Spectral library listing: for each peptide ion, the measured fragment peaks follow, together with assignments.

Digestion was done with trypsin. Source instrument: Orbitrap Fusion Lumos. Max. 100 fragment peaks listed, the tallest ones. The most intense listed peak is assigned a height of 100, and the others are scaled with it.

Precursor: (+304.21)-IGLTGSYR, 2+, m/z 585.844
206.092[1%]
223.107[3%]
226.811[4%]
226.828[10%]
230.170[3%]
233.179[2%]
246.108[1%] (internal TGS)
251.102[1%]
278.149[1%]
305.213[5%] (intact tag)
321.155[7%] (y2-NH3)
336.224[3%]
338.182[4%] (y2)
345.229[3%]
364.734[5%]
390.303[8%] (a1)
391.161[1%]
399.273[2%]
408.187[4%] (y3-NH3)
416.212[1%]
418.298[12%] (b1)
425.212[2%] (y3)
447.196[1%]
465.209[2%] (y4-NH3)
475.320[10%] (b2)
482.234[3%] (y4)
560.408[3%] (a3)
563.829[3%]
566.255[3%] (y5-NH3)
568.327[1%]
570.838[2%]
576.837[4%] (p-H2O++)
583.280[5%] (y5)
588.403[13%] (b3)
661.453[1%] (a4)
689.451[5%] (b4)
696.367[3%] (y6)
709.355[1%]
728.460[2%] (b5-H2O)
736.361[4%] (y7-NH3)
745.202[2%]
746.472[7%] (b5)
753.387[22%] (y7)
753.472[2%]
805.509[4%] (a6)
815.495[5%] (b6-H2O)
833.503[11%] (b6)
853.448[2%]
859.457[1%]
866.472[4%]
897.509[1%]
938.503[7%]
941.514[5%]
965.518[3%]
991.532[4%]
992.518[17%]
996.548[4%]
997.535[6%]
998.534[6%]
1009.542[99%]
1010.541[100%]
1014.555[59%]
1037.535[5%]
1038.533[7%]
Estimated confidence: 0.99

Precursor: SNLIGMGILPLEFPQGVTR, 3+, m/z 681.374
120.081[11%] (imm F)
136.075[8%]
169.133[7%]
183.148[19%] (internal LP-CO)
197.128[7%]
202.082[52%] (b2)
202.093[5%]
211.143[16%] (internal LP)
225.043[6%]
226.118[9%] (internal PQ)
226.821[65%]
246.091[4%] (internal GMG)
276.165[5%] (y2)
283.139[8%] (internal PQG)
287.171[6%] (a3)
302.152[5%] (internal IGM)
315.166[30%] (b3)
324.187[5%]
329.187[11%] (y6++)
331.179[9%]
340.185[19%] (internal PLE)
359.174[9%] (internal IGMG)
365.705[4%]
383.228[10%]
400.214[5%]
409.221[8%]
418.297[7%]
432.255[18%] (y4)
444.261[6%]
447.186[11%]
451.320[4%]
453.269[4%] (internal LPLE)
485.271[4%] (b5)
487.255[5%] (internal PLEF)
514.550[3%]
517.366[41%]
543.286[5%] (y5-NH3)
548.299[8%]
549.378[3%]
560.313[14%] (y5)
572.304[7%] (y10++)
628.311[4%]
640.339[9%] (y6-NH3)
647.365[7%]
656.307[7%] (b7-NH3)
657.366[100%] (y6)
671.439[13%]
673.325[5%] (b7)
745.219[4%]
748.414[3%]
769.384[5%] (b8-NH3)
786.415[9%] (b8)
804.432[40%] (y7)
817.434[16%]
834.505[6%]
835.450[10%]
901.754[3%]
915.469[4%] (y8-H2O)
916.465[5%]
930.511[5%]
933.475[39%] (y8)
936.585[4%]
948.528[7%]
963.547[7%]
1034.583[12%]
1046.556[17%] (y9)
1143.611[59%] (y10)
1256.695[6%] (y11)
1853.022[3%]
Estimated confidence: 0.99

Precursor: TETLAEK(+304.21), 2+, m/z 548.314
187.144[20%] (internal TL-CO)
203.102[26%] (a2)
213.087[5%] (b2-H2O)
215.139[13%] (internal TL)
226.822[10%]
230.170[4%]
231.097[46%] (b2)
233.181[3%]
286.175[5%] (internal TLA)
288.118[4%]
296.124[4%]
305.214[8%] (intact tag)
308.160[2%]
314.134[40%] (b3-H2O)
326.171[2%]
332.145[27%] (b3)
358.160[2%]
369.213[1%]
385.171[2%]
388.287[6%]
399.223[6%]
403.182[2%]
419.256[4%]
424.264[1%] (y5-H2O++)
427.217[7%] (b4-H2O)
445.229[2%] (b4)
450.319[2%]
451.319[56%] (y1)
485.809[2%]
489.337[2%]
498.256[3%] (b5-H2O)
516.271[1%]
516.318[6%]
520.304[6%]
562.351[10%] (y2-H2O)
580.362[61%] (y2)
615.381[2%]
633.390[4%] (y3-H2O)
650.394[2%]
651.399[100%] (y3)
746.471[2%] (y4-H2O)
764.483[20%] (y4)
810.470[1%]
859.532[2%]
865.531[14%] (y5)
870.493[2%]
935.541[2%]
Estimated confidence: 0.99